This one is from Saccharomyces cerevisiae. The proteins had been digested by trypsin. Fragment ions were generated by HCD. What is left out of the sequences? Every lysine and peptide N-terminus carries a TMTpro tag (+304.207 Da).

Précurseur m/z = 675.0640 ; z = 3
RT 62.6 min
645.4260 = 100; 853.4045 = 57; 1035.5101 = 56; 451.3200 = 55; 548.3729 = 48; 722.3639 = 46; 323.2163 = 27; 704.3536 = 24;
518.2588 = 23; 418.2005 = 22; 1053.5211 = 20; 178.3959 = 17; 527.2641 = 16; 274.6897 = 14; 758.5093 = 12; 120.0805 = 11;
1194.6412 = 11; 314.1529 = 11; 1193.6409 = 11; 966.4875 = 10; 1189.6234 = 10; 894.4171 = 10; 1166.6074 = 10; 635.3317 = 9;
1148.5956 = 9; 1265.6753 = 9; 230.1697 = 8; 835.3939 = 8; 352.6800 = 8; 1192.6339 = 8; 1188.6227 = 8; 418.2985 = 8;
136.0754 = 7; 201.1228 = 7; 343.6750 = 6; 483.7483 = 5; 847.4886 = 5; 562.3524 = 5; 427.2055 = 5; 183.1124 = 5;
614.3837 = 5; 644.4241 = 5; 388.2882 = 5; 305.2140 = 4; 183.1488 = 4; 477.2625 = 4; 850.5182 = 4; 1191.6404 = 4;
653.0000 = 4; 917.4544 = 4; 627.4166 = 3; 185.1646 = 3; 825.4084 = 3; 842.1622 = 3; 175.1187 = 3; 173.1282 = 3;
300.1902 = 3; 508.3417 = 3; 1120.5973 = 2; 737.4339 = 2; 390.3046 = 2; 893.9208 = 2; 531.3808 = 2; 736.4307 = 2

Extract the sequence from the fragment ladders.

The precursor m/z of 675.0640 at charge 3+ translates to a neutral mass of 2022.170 Da.

Start at 19.018 (water plus a proton) and follow the y series from the C-terminus:
y1 451.3200: +432.3022 = K(+304.21)
y2 548.3729: +97.0529 = P
y3 645.4260: +97.0531 = P
y4 758.5093: +113.0833 = L/I
From the last y ion to the intact peptide (MH+): 1264.67 = an unassigned stretch

Series: b; read from: N-terminus; start: a proton (1.007):
b2 477.2625: +476.2552 = maybe D + G, after taking off the terminal +304.21; order not shown
b4 635.3317: +158.0692 = maybe A + S, or G + T; order not shown
b5 722.3639: +87.0322 = S
b6 853.4045: +131.0406 = M
b7 966.4875: +113.0830 = L/I
b8 1053.5211: +87.0336 = S
b9 1166.6074: +113.0863 = L/I
b10 1265.6753: +99.0679 = V

Putting the steps together: (476.2552 Da)(158.0692 Da)SMLSLVLPPK. This is not a full sequence. I and L are not distinguished.

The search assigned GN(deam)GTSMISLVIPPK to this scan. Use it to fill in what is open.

476.2552 = (tmtpro)-GN(deam) (calculated 476.256)
158.0692 = GT (calculated 158.069)
Peptide mass: 2022.168 Da (calculated).

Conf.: 0.98
Annotated peaks:
ion	m/z
internal-IS-CO	173.1282
internal-IS-H2O	183.1124
internal-IS	201.1228
y2 2+	274.6897
internal-SLV	300.1902
cleaved tag	305.2140
y3 2+	323.2163
y1	451.3200
b2	477.2625
y2	548.3729
y3-H2O	627.4166
b4	635.3317
y3	645.4260
b5-H2O	704.3536
b5	722.3639
y4	758.5093
a6	825.4084
b6-H2O	835.3939
b6	853.4045
b7	966.4875
b8-H2O	1035.5101
b8	1053.5211
b9-H2O	1148.5956
b9	1166.6074
b10	1265.6753